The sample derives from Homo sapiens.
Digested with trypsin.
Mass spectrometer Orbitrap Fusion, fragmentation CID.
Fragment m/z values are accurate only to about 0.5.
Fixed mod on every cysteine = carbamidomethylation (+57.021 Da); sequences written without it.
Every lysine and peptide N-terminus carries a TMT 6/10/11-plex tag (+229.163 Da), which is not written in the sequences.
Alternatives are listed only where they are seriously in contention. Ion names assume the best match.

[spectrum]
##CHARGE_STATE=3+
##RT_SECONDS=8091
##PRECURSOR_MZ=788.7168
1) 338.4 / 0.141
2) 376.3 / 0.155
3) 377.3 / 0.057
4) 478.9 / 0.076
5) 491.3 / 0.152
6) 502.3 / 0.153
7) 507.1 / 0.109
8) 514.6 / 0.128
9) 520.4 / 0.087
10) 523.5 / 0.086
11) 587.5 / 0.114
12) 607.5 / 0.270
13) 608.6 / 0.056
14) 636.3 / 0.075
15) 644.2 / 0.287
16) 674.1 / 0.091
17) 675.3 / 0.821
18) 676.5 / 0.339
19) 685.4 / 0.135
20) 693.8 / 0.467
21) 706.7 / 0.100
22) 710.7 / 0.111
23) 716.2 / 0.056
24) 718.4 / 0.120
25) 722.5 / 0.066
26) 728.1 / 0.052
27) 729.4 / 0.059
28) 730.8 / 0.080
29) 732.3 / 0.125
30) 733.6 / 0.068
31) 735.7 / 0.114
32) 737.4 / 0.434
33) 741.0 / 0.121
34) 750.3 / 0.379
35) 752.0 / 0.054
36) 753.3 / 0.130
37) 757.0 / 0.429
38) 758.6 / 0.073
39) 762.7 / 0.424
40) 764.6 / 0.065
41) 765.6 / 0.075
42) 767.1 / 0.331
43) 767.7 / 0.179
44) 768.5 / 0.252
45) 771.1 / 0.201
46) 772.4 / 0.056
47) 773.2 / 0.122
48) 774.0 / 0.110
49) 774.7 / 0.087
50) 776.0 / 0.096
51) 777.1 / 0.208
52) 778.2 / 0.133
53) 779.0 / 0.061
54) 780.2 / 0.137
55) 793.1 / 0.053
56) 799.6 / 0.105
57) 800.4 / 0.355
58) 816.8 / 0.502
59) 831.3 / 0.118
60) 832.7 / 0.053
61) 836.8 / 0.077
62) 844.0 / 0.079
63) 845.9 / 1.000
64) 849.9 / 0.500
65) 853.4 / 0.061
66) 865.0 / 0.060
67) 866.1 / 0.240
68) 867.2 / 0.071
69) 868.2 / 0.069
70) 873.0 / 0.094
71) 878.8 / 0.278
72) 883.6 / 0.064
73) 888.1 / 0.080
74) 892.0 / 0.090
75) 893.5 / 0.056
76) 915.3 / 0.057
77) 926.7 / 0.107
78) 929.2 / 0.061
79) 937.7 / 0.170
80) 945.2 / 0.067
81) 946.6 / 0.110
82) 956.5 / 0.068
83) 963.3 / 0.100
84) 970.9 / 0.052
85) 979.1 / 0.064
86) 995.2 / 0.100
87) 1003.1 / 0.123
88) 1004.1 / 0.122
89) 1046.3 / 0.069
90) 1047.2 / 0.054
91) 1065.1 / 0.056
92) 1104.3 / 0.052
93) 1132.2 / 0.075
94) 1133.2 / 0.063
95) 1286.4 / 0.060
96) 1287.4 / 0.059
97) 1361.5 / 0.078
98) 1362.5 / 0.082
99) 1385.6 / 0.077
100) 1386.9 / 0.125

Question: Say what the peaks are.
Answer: 520.4 y4, 607.5 y5, 710.7 y11++, 767.7 y12++, 507.1 b2, 718.4 b4, 831.3 b5, 1361.5 b9, 750.3 b10++, 799.6 b11++, 741.0 b10-H2O++, 502.3 y8++ or y4-H2O, 608.6 y5 iso1, 1362.5 b9 iso1

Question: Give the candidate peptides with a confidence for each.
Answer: YNPNLNTWEHVCSLMTR, very strong, 98%

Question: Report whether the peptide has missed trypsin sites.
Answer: Count: 0.

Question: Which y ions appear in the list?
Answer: y4, y5, y11 and y12.

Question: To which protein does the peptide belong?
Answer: Kelch-like protein 11 (KLHL11, Q9NVR0), residues 426 to 442.